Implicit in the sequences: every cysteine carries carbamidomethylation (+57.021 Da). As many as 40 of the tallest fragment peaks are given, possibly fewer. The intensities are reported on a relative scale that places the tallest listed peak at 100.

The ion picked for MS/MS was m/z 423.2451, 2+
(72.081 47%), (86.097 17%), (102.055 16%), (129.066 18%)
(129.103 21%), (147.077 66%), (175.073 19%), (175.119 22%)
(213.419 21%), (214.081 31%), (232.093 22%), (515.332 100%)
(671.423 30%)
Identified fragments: 175.119 is y1; 515.332 is y4; 671.423 is y6; 175.073 is b2; 232.093 is b3; 214.081 is b3-H2O; 147.077 is a2; 72.081 is Imm-V; 86.097 is Imm-L/I
Best candidate: SSGVVQIR (secure)
Molecular formula: C35H64N12O12; Calculated mass: 844.4767 Da; Matched intensity: 82%; Backbone bonds with an ion: 4 of 7; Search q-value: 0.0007; Observed mass: 844.476 Da; Order taken from the database: V5-I7

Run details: Source species: Microbacterium sp. The sample: strain: Viu2A. Protease for the digest: trypsin. Measured on Q Exactive HF.